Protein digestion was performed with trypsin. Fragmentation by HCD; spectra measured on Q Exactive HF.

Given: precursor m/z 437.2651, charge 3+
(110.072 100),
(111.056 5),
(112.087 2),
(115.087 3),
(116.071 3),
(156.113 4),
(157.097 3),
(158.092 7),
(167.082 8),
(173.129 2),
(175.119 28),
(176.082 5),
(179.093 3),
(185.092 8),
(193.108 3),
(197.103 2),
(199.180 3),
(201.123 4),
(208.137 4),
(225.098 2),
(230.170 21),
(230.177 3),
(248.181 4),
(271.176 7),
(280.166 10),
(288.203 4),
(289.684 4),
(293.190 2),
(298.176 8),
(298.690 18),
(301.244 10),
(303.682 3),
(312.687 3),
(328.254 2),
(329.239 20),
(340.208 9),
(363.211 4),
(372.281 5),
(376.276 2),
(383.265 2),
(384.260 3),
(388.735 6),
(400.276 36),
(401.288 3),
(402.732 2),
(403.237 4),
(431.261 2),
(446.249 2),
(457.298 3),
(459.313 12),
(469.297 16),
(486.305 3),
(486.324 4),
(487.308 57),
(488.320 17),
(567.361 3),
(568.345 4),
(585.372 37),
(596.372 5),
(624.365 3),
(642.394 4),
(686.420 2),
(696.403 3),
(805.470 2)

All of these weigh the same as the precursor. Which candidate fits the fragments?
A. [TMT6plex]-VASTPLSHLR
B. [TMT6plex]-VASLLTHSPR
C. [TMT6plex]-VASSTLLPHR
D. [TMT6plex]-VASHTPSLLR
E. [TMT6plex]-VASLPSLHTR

D.

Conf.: 99%
Assigned peaks: y_1 +R (175.119); y_2 +L (288.203); y_3 +L (401.288); y_4 +S (488.320); y_5 +P (585.372); y_5++ (293.190); y_6 +T (686.420); b_1 +[TMT6plex]-V (329.239); b_2 +A (400.276); b_3 +S (487.308); b_4 +H (624.365); b_4++ (312.687); b_5++ +T (363.211); y_1-NH3 (158.092); y_2-NH3 (271.176); y_3-NH3 (384.260); y_5-H2O (567.361); y_7-H2O (805.470); y_7-H2O++ (403.237); b_3-H2O (469.297); b_4-H2O++ (303.682); b_6-H2O++ (402.732); b_7-H2O++ (446.249); a_1 (301.244); a_2 (372.281); a_3 (459.313); a_4 (596.372); precursor-H2O+++ (431.261); internal PS-CO (157.097); internal PS-H2O (167.082); internal SL-CO (173.129); internal PS (185.092); internal SH-CO (197.103); internal SL (201.123); internal SH (225.098); internal PSL-H2O (280.166); internal PSL (298.176); imm H (110.072); imm R-NH3 (112.087); intact tag (230.170)